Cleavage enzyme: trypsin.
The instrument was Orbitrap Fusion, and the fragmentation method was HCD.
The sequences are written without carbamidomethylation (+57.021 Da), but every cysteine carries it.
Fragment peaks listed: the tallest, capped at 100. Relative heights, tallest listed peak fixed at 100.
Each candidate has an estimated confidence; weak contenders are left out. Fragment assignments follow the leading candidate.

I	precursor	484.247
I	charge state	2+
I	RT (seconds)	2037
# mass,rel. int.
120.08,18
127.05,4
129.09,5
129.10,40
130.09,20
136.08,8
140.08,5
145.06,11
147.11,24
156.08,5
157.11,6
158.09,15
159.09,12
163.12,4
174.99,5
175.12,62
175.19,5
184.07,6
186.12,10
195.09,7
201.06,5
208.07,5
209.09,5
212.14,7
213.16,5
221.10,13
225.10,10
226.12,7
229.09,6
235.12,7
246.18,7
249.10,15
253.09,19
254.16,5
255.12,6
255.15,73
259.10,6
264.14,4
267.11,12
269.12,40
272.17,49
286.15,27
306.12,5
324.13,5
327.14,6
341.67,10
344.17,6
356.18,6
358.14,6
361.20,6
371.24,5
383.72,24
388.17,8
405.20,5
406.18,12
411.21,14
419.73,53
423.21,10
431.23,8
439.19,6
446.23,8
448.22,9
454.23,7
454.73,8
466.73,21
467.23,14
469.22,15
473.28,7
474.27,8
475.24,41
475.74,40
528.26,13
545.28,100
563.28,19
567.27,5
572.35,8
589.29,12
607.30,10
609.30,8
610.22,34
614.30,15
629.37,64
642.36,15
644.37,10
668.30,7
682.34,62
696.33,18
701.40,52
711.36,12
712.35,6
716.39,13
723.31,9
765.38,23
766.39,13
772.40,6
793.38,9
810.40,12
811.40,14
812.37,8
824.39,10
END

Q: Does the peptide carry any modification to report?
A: The answer is no.

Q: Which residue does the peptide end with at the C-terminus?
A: Arginine, symbol R.

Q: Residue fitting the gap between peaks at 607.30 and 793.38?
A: The match is tryptophan (W): gap 186.08, residue mass 186.08.

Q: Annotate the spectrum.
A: y1 (175.12), y2 (361.20), y3 (448.22), y4 (545.28), y5 (682.34), y5²⁺ (341.67), y6²⁺ (419.73), b2 (286.15), b3 (423.21), b5 (607.30), b6 (793.38), y1-H2O (157.11), y1-NH3 (158.09), y2-NH3 (344.17), y4-NH3 (528.26), y4-H2O²⁺ (264.14), y6-NH3²⁺ (411.21), b2-NH3 (269.12), b3-H2O (405.20), b3-NH3 (406.18), b5-H2O (589.29), a6 (765.38), prec-H2O²⁺ (475.24), prec-NH3²⁺ (475.74), immonium W (159.09)

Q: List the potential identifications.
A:
- ERHPSWR	0.99